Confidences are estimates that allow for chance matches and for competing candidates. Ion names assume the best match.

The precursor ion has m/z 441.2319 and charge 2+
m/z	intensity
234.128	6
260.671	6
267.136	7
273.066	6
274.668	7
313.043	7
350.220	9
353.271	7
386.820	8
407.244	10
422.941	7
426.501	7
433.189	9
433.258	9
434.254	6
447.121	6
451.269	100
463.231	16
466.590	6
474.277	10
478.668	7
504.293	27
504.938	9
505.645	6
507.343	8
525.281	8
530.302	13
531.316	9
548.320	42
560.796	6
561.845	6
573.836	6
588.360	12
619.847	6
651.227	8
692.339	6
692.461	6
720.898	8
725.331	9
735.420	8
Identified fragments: b3 = 350.220; b4 = 451.269; b5 = 548.320; b5(2+) = 274.668; b4-18 = 433.258; b5-18 = 530.302
Peptide candidates:
1. LHVTPPMS, leaning, 75%
2. none of these, doubtful, 25%

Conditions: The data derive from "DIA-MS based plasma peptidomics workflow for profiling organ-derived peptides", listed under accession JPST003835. The sample under study is from Mus musculus. Sample details: material: liver; extract: endogenous peptide extract. The samples were not digested with a protease. Measurements were performed with timsTOF HT as the instrument.